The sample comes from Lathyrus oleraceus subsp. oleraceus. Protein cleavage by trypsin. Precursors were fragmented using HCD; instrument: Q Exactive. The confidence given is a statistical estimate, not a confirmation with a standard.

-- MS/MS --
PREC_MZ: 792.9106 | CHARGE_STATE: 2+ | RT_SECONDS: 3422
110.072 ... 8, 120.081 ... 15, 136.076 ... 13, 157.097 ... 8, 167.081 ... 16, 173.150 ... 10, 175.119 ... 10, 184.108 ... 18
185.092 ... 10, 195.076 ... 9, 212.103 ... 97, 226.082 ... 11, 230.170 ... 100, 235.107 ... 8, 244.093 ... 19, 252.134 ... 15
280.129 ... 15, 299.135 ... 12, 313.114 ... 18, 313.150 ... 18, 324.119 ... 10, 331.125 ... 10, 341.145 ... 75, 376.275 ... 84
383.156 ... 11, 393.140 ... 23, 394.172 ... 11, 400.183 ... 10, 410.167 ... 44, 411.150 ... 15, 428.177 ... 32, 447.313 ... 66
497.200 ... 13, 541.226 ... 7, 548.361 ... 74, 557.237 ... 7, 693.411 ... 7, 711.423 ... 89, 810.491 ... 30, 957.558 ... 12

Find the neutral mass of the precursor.
Computed: 1583.807 Da. Method: (m/z − 1.00728) × 2.

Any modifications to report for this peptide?
Yes; acetylation on the N-terminus and a TMT 6/10/11-plex tag on K12.

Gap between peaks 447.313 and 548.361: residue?
They sit 101.048 apart, and that matches threonine (T) (residue mass 101.048).

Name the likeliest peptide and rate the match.
(+42.01)-ASPNESFVYTAK(+229.16) (0.99)

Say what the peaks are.
immonium F = 120.08, immonium Y = 136.08, int SP-CO = 157.10, int SP-H2O = 167.08, int PN-CO = 184.11, int SP = 185.09, int PN = 212.10, int NE-H2O = 226.08, cleaved tag = 230.17, int SF = 235.11, int NE = 244.09, b3-H2O = 280.13, int SPN = 299.14, int NES-H2O = 313.11, int NES = 331.13, int PNE = 341.15, y1 = 376.28, b4-H2O = 394.17, int SPNE = 428.18, y2 = 447.31, b5 = 541.23, y3 = 548.36, y4-H2O = 693.41, y4 = 711.42, y5 = 810.49, y6 = 957.56

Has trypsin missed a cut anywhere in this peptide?
None were missed.

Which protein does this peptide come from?
14-3-3-like protein GF14-C (KIW84_015278, A0A9D5H057, Pisum sativum), residues 2 to 13.

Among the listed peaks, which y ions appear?
y1, y2, y3, y4, y5 and y6.

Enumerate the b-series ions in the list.
b5.